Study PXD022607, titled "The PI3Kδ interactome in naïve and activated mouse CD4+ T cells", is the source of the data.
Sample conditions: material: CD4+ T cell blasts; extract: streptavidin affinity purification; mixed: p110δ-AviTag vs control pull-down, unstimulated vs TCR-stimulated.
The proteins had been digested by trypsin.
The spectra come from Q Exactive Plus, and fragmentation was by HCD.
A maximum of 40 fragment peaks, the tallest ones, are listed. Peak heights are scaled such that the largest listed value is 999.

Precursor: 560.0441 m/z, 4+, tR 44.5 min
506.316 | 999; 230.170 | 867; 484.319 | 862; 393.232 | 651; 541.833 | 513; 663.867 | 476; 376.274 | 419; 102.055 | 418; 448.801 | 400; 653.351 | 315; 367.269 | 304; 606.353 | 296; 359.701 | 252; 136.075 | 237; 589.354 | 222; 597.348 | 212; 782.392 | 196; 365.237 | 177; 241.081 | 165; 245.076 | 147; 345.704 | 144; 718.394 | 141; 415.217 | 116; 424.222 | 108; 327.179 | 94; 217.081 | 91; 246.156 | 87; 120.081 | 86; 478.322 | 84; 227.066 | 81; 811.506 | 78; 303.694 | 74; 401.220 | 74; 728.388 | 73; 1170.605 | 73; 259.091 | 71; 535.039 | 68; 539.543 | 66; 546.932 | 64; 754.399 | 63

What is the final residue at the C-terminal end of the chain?
K (lysine).

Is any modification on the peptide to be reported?
Yes, as follows: a TMT 6/10/11-plex tag on the N-terminus, oxidation on M3, a TMT 6/10/11-plex tag on K11 and a TMT 6/10/11-plex tag on K12.

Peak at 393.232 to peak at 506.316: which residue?
Observed difference: 113.084. Matching residue: leucine or isoleucine (L/I). Residue mass: 113.084.

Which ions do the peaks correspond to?
376.274: y1 +K(+229.16); 367.269: y2^2 +K(+229.16); 448.801: y3^2 +Y; 484.319: y4^2 +A; 541.833: y5^2 +D; 606.353: y6^2 +E; 663.867: y7^2 +D; 728.388: y8^2 +E; 393.232: b1 +(+229.16)-Y; 506.316: b2 +L; 653.351: b3 +M(+15.99); 782.392: b4 +E; 597.348: y6-18^2; 589.354: b3-64; 718.394: b4-64; 365.237: a1; 478.322: a2; 754.399: a4; 217.081: int ED-28; 227.066: int ED-18; 241.081: int EE-18; 245.076: int ED; 259.091: int EE; 102.055: E immonium; 136.075: Y immonium; 230.170: whole tag

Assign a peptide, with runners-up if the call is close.
(+229.16)-YLM(+15.99)EEDEDAYK(+229.16)K(+229.16)
Match probability: 99%